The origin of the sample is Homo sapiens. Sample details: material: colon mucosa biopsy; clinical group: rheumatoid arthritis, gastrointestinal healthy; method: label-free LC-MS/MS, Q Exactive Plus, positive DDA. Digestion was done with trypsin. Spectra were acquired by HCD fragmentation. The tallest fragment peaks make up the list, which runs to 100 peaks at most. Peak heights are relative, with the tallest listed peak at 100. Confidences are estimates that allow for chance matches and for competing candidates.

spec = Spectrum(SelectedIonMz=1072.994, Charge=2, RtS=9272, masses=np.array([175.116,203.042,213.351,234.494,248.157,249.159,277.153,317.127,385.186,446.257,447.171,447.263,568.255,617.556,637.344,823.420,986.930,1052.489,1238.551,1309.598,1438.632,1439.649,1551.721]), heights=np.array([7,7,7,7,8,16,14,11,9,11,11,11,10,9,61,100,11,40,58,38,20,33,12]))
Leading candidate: YLQGMLEAGEGGDWPGPGGPR as its M+1 isotope
Assignment confidence: 0.90
Lower-ranked matches: n/a
Formula: C94H138N26O30S | Neutral mass: 2143.973 Da (M+1 peak) | Order taken from the database: Y1-L2, Q3-M5, G9-E10, G11-D13, P15-P20
Assigned peaks:
m/z 175.116: y1
m/z 249.159: a2
m/z 277.153: b2
m/z 317.127: QGM internal
m/z 637.344: y7
m/z 823.420: y8
m/z 1052.489: y11
m/z 1238.551: y13
m/z 1309.598: y14
m/z 1438.632: y15
m/z 1551.721: y16